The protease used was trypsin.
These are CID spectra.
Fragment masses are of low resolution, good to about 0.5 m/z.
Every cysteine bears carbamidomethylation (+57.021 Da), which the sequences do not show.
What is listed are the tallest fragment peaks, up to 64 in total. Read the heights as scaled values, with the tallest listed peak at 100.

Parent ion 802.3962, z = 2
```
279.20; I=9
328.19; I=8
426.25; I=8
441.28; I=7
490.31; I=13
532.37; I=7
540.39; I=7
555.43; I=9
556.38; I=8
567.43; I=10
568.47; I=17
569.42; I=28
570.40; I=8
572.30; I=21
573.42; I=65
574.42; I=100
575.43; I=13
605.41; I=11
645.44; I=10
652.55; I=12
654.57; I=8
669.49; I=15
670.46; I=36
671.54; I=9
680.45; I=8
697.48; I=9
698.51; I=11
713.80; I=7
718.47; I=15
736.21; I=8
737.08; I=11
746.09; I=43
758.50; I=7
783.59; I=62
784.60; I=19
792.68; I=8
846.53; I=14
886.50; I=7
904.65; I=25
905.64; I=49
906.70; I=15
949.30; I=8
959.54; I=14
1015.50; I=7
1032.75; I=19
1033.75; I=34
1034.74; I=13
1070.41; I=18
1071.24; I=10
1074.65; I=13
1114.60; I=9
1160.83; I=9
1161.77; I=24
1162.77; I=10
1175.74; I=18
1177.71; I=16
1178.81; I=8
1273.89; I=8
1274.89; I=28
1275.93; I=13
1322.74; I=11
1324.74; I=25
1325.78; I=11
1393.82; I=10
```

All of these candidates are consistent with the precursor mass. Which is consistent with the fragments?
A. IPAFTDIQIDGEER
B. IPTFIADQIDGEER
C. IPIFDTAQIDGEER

It's A: IPAFTDIQIDGEER. b and y ions matched: 15 for A, 13 for B and 11 for C.

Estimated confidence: very strong
Assignments: y13 2+ = 746.09 | y10 = 1175.74 | y6 = 718.47 | y7 = 846.53 | y8 = 959.54 | y4 = 490.31 | y9 = 1074.65 | y11 = 1322.74 | y5 = 605.41 | b6 = 645.44 | y12 = 1393.82 | y12 2+ = 697.48 | b10 = 1114.60 | b7 = 758.50 | b8 = 886.50